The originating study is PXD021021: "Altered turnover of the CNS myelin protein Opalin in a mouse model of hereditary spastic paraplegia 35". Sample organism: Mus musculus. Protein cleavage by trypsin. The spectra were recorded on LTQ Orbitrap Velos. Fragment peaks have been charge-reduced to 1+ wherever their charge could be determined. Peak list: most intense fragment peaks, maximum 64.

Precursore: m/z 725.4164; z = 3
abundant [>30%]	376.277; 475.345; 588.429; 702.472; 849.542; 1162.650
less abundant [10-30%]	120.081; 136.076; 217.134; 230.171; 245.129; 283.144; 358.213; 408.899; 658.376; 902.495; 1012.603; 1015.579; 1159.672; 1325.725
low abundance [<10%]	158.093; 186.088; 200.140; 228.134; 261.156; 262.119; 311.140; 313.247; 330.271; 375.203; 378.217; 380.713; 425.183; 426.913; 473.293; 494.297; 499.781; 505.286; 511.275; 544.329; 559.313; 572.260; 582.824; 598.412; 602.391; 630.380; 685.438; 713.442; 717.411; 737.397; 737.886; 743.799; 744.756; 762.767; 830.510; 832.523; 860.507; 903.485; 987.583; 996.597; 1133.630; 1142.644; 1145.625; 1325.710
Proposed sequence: NADK[TMT6plex]PFLFYFNIVK[TMT6plex] (confident, 99%)
Molecular formula: C101[13C]8H162N20[15N]2O24
Calculated mass: 2173.2341 Da
Precursor mass error: -3.1 ppm
Intensity explained: 85%
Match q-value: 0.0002
Organism: Mus musculus
Annotated peaks: 475.345 y2, 702.472 y4, 376.277 y1, 849.542 y5, 1162.650 b8, 588.429 y3, 658.376 b4, 120.081 imm(F), 1015.579 b7, 230.171 tag ion, 136.076 imm(Y), 1012.603 y6, 245.129 internal PF, 358.213 internal PFL, 283.144 internal FY-28, 902.495 b6, 1159.672 y7, 217.134 internal PF-28, 262.119 internal FN, 311.140 internal FY, 1325.710 b9, 544.329 internal ADK[TMT6plex], 200.140 internal NI-28, 473.293 internal DK[TMT6plex], 1145.625 b8-17, 425.183 internal YFN, 186.088 b2, 158.093 a2, 378.217 b5(2+), 499.781 b7-17(2+), 505.286 internal PFLF, 375.203 internal FNI, 987.583 a7, 717.411 internal DK[TMT6plex]PF, 630.380 a4, 602.391 internal K[TMT6plex]PF, 1142.644 y7-17, 228.134 internal NI